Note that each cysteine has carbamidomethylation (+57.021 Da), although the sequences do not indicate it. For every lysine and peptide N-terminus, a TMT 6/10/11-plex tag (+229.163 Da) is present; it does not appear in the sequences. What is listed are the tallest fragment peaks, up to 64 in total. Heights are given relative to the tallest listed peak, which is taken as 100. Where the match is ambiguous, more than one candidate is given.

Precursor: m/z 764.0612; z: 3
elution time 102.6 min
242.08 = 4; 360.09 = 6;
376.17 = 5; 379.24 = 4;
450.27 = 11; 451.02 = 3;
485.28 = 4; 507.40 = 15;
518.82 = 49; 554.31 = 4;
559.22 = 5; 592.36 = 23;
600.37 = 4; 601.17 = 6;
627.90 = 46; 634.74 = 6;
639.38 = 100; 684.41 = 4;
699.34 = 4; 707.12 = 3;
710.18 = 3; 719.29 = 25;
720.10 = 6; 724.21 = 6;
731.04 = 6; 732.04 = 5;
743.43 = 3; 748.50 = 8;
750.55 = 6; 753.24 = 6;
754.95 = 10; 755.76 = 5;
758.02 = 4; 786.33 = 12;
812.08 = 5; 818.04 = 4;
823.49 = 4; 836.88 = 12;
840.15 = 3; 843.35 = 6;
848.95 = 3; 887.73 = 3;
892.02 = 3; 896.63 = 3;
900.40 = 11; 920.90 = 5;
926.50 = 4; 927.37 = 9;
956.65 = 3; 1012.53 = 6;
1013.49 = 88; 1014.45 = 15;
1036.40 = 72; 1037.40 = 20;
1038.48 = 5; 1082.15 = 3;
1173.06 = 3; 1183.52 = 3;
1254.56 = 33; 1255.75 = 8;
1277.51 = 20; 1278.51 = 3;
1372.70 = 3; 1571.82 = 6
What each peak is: y7++ at 360.09; y3 at 379.24; y4 at 450.27; b3 at 485.28; b9++ at 507.40; y10++ at 518.82; b11++ at 592.36; b12++ at 627.90; y13++ at 639.38; b13++ at 684.41; y7 at 719.29; y7 M+1 at 720.10; y15++ at 724.21; b15++ at 786.33; b7 at 843.35; b8 at 900.40; b18++ at 920.90; b19++ at 956.65; b9 at 1013.49; b9 M+1 at 1014.45; y10 at 1036.40; y10 M+1 at 1037.40; b11 at 1183.52; b12 at 1254.56; b12 M+1 at 1255.75; y13 at 1277.51; y13 M+1 at 1278.51; b15 at 1571.82
Assignment: VGVSGDVGLP[Oxidation]GAP[Oxidation]GFP[Oxidation]GVAGM[Oxidation]R (tentative, 40%)
Precursor neutral mass: 2289.162 Da

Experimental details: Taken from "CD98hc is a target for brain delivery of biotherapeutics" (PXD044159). Sample organism: Homo sapiens. Brain capillaries lysed in DDM buffer, sonicated, reduced/alkylated, TCA-precipitated, LysC/trypsin digested, TMT 10-plex labelled, pooled, high-pH reversed-phase fractionated into 8 fractions; LC-MS2/MS3 on Orbitrap Fusion. Proteins were cut into peptides with trypsin. The instrument in this experiment was Orbitrap Fusion; ions were fragmented by CID. Fragment tolerance: 0.5 m/z.